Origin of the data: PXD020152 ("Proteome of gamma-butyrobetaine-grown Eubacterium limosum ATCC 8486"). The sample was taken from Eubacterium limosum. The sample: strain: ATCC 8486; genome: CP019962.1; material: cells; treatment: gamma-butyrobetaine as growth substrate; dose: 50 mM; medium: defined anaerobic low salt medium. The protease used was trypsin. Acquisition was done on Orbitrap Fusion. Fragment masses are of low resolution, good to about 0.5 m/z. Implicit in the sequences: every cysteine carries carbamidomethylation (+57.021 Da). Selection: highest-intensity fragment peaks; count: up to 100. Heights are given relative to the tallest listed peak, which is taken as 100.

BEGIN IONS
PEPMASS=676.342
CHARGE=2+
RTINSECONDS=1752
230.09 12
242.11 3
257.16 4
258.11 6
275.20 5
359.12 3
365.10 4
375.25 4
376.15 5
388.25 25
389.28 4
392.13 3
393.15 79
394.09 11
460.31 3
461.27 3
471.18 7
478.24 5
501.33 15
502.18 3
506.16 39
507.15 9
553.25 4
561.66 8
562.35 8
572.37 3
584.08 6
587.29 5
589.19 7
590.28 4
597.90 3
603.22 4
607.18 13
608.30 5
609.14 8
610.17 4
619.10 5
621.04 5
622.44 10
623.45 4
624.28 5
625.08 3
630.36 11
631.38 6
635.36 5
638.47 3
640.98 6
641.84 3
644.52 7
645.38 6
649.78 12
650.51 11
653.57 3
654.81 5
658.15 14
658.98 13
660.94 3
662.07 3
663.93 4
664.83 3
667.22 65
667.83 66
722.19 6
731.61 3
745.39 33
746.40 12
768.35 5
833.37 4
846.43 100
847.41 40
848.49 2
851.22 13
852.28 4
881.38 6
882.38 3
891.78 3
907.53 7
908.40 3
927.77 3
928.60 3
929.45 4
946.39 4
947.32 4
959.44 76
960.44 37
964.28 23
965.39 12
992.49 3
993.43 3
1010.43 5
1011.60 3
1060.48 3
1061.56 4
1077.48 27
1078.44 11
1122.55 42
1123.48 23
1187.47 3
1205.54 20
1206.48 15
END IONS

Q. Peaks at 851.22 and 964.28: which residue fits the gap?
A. Gap of 113.06 observed, consistent with residue mass 113.08 for leucine or isoleucine (L/I).

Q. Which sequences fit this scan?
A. NDYLTDEIIQK (confidence 99%)

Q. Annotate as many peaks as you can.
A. b2 = 230.09; y2-H2O = 257.16; y2-NH3 = 258.11; y2 = 275.20; a3 = 365.10; b3-NH3 = 376.15; y3 = 388.25; y3 13C = 389.28; b3 = 393.15; b3 13C = 394.09; a4 = 478.24; y4 = 501.33; y4 13C = 502.18; b4 = 506.16; b4 13C = 507.15; y9(2+) = 561.66; b5-H2O = 589.19; b5 = 607.18; b5 13C = 608.30; y5 = 630.36; y5 13C = 631.38; precursor-H2O(2+) = 667.22; b6 = 722.19; y6 = 745.39; y6 13C = 746.40; b7-H2O = 833.37; y7 = 846.43; y7 13C = 847.41; b7 = 851.22; b7 13C = 852.28; b8-H2O = 946.39; b8-NH3 = 947.32; y8 = 959.44; y8 13C = 960.44; b8 = 964.28; b8 13C = 965.39; b9-NH3 = 1060.48; b9 = 1077.48; b9 13C = 1078.44; y9 = 1122.55; y9 13C = 1123.48; b10-H2O = 1187.47; b10 = 1205.54; b10 13C = 1206.48

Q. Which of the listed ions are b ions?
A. b2, b3, b4, b5, b6, b7, b8, b9 and b10.